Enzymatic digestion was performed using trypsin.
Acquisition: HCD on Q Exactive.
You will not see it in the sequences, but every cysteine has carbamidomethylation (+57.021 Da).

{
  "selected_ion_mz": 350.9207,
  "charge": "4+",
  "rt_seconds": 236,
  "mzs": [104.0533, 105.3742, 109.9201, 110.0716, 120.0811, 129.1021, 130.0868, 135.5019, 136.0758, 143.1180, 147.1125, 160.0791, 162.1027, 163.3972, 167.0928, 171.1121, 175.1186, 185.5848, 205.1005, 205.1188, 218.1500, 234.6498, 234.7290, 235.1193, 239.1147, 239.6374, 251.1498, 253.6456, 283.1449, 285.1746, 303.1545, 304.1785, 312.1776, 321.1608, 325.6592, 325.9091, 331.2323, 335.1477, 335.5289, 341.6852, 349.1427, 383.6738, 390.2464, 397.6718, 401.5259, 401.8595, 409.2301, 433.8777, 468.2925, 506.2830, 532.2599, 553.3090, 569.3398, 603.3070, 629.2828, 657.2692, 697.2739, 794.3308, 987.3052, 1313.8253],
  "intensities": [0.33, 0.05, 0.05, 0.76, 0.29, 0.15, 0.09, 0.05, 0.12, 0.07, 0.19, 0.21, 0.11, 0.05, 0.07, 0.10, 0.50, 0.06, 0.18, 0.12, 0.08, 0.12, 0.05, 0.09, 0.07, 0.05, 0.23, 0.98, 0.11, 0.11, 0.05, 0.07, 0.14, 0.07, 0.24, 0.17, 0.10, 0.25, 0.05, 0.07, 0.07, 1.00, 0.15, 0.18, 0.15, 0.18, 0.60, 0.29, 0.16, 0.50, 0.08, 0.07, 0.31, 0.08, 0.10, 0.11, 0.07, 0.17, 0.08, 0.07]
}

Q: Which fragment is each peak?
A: 175.12 = y(1), 312.18 = y(2), 409.23 = y(3), 205.12 = y(3)²⁺, 506.28 = y(4), 253.65 = y(4)²⁺, 401.53 = y(10)³⁺, 433.88 = y(11)³⁺, 325.66 = y(11)⁴⁺, 171.11 = a(2), 110.07 = immonium H, 325.91 = y(11)⁴⁺+i, 401.86 = y(10)³⁺+i

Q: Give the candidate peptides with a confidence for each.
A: {"TPGRECGHPPHR": "99%"}